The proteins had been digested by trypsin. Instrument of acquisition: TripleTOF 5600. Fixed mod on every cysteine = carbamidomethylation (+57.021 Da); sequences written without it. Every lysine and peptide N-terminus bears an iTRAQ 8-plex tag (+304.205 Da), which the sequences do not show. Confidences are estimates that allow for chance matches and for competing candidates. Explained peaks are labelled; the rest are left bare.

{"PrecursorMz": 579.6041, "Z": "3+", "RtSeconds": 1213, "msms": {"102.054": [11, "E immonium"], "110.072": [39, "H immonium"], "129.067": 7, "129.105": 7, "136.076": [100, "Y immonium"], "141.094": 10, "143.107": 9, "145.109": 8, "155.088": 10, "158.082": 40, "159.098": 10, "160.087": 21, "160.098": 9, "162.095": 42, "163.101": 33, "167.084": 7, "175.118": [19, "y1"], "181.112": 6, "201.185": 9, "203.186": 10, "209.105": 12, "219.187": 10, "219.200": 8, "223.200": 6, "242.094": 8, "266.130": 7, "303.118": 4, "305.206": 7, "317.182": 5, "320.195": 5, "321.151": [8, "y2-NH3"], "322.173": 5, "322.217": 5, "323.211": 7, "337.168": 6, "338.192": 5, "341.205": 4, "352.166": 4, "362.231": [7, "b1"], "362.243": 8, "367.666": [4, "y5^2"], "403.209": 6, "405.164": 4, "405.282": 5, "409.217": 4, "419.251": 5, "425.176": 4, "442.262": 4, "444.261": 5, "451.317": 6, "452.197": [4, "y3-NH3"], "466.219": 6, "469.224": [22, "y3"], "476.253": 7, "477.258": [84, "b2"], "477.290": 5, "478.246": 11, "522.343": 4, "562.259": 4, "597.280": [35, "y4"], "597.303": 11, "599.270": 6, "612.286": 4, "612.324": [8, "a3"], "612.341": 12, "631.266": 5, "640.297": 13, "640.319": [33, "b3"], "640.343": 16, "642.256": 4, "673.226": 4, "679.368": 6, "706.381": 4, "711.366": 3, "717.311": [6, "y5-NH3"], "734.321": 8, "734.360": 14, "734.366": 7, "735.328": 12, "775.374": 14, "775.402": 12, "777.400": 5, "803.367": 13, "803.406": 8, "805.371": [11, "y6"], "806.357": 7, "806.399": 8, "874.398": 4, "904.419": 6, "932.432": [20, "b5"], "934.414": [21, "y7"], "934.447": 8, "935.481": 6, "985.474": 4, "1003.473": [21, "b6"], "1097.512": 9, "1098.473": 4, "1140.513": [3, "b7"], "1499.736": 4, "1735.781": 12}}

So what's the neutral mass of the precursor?
Multiplying (m/z − 1.00728) by 3 gives a neutral mass of 1735.790 Da.

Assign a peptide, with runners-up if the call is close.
{"GDYYEAHQMYR": 0.99}

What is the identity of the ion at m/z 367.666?
At m/z 367.666 the ion is y5^2, which denotes the last 5 residues (HQMYR), charge 2+.